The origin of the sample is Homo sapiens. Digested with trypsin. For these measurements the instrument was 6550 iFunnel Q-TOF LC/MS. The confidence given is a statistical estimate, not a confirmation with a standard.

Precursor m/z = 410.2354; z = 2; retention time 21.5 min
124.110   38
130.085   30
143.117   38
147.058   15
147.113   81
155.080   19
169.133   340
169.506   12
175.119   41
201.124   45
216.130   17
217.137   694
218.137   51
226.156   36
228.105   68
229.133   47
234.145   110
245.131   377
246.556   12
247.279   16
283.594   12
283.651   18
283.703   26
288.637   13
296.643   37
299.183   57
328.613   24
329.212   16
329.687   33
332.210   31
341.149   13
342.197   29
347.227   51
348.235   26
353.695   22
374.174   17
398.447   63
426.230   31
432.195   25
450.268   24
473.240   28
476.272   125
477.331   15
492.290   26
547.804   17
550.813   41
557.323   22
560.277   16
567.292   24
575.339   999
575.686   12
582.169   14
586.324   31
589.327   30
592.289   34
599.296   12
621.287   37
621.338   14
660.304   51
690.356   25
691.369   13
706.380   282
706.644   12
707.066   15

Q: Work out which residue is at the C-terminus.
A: Lysine (K)

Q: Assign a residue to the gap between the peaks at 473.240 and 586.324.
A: Measured gap 113.084 versus residue mass 113.084: a match to leucine or isoleucine (L/I).

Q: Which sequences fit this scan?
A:
#1 LMVELSK (confidence 0.99)

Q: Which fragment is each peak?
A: 130.09 y1-NH3, 147.11 y1, 201.12 int. LS, 217.14 a2, 234.15 y2, 245.13 b2, 329.21 y3-H2O, 347.23 y3, 353.70 y6²⁺, 473.24 b4, 476.27 y4, 557.32 y5-H2O, 575.34 y5, 586.32 b5, 706.38 y6

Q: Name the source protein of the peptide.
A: T-complex protein 1 subunit epsilon (CCT5, P48643), residues 90 to 96.

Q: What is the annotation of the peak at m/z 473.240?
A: Peak m/z 473.240 -> b4: the first 4 residues (LMVE), charge 1+.